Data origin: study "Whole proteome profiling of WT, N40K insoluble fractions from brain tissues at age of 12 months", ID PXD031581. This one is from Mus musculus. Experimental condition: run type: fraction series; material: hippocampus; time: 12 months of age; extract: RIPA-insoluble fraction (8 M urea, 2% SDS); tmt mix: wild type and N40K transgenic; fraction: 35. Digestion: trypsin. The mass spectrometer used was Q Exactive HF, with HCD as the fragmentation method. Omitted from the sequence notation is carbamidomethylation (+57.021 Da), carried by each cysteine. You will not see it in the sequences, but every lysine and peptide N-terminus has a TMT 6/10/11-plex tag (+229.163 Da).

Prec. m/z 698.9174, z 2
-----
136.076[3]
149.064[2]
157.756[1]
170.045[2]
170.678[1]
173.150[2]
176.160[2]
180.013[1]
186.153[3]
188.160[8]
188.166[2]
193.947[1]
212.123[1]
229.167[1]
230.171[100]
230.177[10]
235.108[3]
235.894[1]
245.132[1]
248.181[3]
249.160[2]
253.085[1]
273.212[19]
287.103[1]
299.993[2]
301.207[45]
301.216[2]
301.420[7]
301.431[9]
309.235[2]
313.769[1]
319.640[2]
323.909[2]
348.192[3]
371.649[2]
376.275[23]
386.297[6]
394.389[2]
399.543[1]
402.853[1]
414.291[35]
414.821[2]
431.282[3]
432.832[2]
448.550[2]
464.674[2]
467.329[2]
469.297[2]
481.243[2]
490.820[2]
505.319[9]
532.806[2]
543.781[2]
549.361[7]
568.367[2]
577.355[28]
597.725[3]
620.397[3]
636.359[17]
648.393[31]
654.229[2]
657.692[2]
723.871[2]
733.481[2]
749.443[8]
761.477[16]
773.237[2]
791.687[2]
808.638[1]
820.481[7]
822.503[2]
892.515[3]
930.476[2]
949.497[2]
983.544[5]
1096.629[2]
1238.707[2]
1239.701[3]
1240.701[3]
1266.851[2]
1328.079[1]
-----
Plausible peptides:
  ALYALMEK [confident, 99%]
Modifications: only the fixed ones | Molecular formula: C59[13C]8H111N11[15N]2O16S | Monoisotopic mass: 1395.8202 Da | Precursor mass error: +0.1 ppm | Bonds covered: 7 of 7 | Precursor neutral mass: 1395.820 Da
Ions assigned: {"imm. Y": 136.076, "tag ion": 230.171, "internal YA": 235.108, "internal LM": 245.132, "a1": 273.212, "b1": 301.207, "internal LYA": 348.192, "y1": 376.275, "a2": 386.297, "b2": 414.291, "y2": 505.319, "a3": 549.361, "b3": 577.355, "a4": 620.397, "y3": 636.359, "b4": 648.393, "a5": 733.481, "y4": 749.443, "b5": 761.477, "y5": 820.481, "b6": 892.515, "y6": 983.544, "y7": 1096.629}